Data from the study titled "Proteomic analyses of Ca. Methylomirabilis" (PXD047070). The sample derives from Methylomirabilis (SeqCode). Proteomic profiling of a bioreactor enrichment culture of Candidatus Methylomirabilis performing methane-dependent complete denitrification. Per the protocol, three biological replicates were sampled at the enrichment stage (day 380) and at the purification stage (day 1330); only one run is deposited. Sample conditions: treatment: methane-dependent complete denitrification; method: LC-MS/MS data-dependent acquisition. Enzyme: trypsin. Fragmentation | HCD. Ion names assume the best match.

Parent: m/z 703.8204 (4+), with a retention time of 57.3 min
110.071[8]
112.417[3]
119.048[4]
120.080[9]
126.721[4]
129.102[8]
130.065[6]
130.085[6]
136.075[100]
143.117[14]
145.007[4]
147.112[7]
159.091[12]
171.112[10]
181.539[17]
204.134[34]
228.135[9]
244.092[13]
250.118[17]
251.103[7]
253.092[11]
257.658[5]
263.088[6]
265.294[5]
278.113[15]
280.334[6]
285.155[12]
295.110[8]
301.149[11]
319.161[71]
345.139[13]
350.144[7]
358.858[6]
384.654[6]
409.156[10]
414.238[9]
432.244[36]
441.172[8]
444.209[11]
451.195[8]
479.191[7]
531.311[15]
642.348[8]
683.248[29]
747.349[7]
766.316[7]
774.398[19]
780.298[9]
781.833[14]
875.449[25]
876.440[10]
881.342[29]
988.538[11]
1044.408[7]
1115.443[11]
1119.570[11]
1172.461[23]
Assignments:
ion	m/z
y1+	147.112
y2+	204.134
y3+	319.161
y4+	432.244
y5+	531.311
y7+	774.398
y8+	875.449
y9+	988.538
y10+	1119.570
b4+	451.195
b6+	766.316
b7+	881.342
b7++	441.172
b8+	1044.408
b9+	1115.443
b10+	1172.461
b13++	781.833
y1-H2O+	129.102
y1-NH3+	130.085
y3-H2O+	301.149
y6-NH3+	642.348
a2+	171.112
IN internal	228.135
DQ internal	244.092
NY-CO internal	250.118
HD internal	253.092
MM internal	263.088
NY internal	278.113
GIN internal	285.155
YM internal	295.110
TDQ internal	345.139
PHD internal	350.144
NYM internal	409.156
TDQV internal	444.209
PHDE internal	479.191
PHDEWD internal	780.298
immonium H	110.071
immonium Y	136.075
immonium W	159.091
Peptide call: TPHDEWDYAGINYMMLTDQVIN[Deamidated]GK - high
Mods: deamidation on N22
Chemical formula: C124H182N30O41S2
Calculated monoisotopic mass: 2811.2520 Da
Mass error: +0.2 ppm
Cleavages seen: 16 of 23